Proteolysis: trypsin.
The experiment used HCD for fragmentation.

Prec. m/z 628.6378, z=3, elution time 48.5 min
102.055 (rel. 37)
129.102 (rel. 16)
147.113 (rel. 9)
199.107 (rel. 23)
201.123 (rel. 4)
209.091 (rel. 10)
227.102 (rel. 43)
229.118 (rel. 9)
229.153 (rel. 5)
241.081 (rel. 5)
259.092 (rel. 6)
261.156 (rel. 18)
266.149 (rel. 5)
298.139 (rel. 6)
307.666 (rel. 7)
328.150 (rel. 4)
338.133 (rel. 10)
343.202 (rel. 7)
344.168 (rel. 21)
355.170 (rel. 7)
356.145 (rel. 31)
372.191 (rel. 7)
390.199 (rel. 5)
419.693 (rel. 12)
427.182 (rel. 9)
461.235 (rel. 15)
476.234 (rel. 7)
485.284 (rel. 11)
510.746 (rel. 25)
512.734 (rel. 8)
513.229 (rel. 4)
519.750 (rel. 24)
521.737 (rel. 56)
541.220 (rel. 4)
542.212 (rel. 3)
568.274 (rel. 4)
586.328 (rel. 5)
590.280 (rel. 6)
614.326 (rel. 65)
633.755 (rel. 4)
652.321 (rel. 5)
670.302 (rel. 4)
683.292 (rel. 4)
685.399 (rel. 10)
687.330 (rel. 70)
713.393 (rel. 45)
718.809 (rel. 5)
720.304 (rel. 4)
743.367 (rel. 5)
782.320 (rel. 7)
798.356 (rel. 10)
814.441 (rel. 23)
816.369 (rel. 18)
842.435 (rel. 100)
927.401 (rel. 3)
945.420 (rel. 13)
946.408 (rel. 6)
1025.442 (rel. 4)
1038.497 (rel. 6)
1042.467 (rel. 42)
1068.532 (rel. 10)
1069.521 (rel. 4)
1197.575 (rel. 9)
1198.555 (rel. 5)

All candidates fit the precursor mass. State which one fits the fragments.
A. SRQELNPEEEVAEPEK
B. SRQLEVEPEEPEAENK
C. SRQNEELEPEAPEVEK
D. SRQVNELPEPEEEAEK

Best fit: B

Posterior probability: 0.99
Peaks accounted for:
- y1, 147.113
- y2, 261.156
- y3, 390.199
- y4, 461.235
- y5, 590.280
- y6, 687.330
- y6++, 344.168
- y7, 816.369
- y8, 945.420
- y9, 1042.467
- y9++, 521.737
- b4, 485.284
- b5, 614.326
- b5++, 307.666
- b6, 713.393
- b7, 842.435
- b9, 1068.532
- b10, 1197.575
- y1-H2O, 129.102
- y3-H2O, 372.191
- y6-NH3, 670.302
- y7-H2O, 798.356
- y8-H2O, 927.401
- y9-NH3, 1025.442
- y9-H2O++, 512.734
- y9-NH3++, 513.229
- b3-NH3, 355.170
- a5, 586.328
- a6, 685.399
- a7, 814.441
- int(EP-CO), 199.107
- int(EV-CO), 201.123
- int(EP-H2O), 209.091
- int(EP), 227.102
- int(EV), 229.118
- int(EE-H2O), 241.081
- int(EE), 259.092
- int(PEA), 298.139
- int(EPE-H2O), 338.133
- int(EPE), 356.145
- int(EPEA), 427.182
- imm. E, 102.055